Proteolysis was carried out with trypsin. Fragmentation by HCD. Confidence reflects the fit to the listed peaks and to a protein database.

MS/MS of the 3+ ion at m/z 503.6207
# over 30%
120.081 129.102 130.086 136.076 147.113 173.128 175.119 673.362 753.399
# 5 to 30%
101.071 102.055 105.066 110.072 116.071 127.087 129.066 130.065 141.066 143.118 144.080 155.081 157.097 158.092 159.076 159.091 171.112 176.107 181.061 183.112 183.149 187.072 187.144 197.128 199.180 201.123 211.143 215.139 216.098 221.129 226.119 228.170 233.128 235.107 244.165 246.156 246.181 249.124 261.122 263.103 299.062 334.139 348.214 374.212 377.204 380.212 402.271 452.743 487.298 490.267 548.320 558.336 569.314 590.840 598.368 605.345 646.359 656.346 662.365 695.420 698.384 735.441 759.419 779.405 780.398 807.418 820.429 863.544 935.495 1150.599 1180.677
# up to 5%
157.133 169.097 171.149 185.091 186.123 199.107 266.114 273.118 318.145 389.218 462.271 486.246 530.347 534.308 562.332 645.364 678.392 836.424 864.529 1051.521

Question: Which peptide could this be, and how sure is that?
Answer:
1) ISQGPYKGYIGVVK (prob. 0.99)

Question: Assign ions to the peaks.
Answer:
y1	147.113
y2	246.181
y3++	173.128
y4	402.271
y7	735.441
y10++	562.332
y11	1180.677
y11++	590.840
y13++	698.384
b2	201.123
y1-H2O	129.102
y1-NH3	130.086
y2-H2O	228.170
y12-NH3++	646.359
b2-H2O	183.112
b13-NH3++	673.362
internal SQG	273.118
internal GPY	318.145
internal PYK	389.218
internal KGYI	462.271
imm(Q)	101.071
imm(Y)	136.076

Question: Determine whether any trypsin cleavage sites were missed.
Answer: The missed-cleavage count is 1, with no cut after K7.

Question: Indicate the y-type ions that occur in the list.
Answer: y1, y2, y3, y4, y7, y10, y11 and y13.